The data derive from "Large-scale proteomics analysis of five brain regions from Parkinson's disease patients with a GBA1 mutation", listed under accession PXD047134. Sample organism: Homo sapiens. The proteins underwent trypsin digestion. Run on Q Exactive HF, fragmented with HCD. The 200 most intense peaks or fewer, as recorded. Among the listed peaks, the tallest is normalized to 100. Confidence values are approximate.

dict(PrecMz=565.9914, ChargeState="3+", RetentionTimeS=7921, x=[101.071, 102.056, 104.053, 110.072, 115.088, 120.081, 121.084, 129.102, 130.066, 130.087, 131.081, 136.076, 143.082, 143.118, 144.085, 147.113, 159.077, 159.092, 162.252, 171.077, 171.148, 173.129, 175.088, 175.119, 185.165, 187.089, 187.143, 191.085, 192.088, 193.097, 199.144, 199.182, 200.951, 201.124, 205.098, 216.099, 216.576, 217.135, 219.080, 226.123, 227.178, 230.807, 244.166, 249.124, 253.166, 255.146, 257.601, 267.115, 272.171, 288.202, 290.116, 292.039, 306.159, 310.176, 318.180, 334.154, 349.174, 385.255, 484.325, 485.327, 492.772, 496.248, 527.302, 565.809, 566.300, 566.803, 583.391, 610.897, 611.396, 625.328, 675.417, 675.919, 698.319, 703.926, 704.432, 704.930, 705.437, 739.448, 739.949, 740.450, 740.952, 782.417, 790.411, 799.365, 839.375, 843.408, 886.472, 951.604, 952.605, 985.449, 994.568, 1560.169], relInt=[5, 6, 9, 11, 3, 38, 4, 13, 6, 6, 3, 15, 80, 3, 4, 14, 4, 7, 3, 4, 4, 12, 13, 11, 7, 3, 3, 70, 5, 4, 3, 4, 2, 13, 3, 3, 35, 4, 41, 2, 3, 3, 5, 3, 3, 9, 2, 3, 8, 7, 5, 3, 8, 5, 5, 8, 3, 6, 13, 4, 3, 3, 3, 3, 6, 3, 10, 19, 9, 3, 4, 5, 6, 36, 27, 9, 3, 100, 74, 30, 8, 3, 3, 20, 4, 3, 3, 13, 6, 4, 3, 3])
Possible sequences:
- SMAGELRPASLVVLPR, high
Error: +1.3 ppm; Explained intensity: 57%; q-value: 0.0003; Protein's organism: Homo sapiens; Order not shown by the fragments: S1-M2, L6-R7, P8-L11
Ion assignments:
ion	m/z
y14^2	739.448
y14^2 isotope	739.949
a2	191.085
b2	219.080
y13^2	703.926
y14^2 2nd isotope	740.450
y13^2 isotope	704.432
y11^2	610.897
y9	951.604
y4	484.325
internal SL	201.124
internal SL-CO	173.129
y1	175.119
y5	583.391
immonium M	104.053
y13^2 2nd isotope	704.930
y2-NH3	255.146
y11^2 isotope	611.396
y14^2 3rd isotope	740.952
y2	272.171
y3	385.255
immonium E	102.056
y9 isotope	952.605
b3	290.116
a2 isotope	192.088
y12^2 isotope	675.919
y12^2	675.417
y4 isotope	485.327
internal VV-CO	171.148
internal AS	159.077
y13^2 3rd isotope	705.437
internal VV	199.144
internal AS-CO	131.081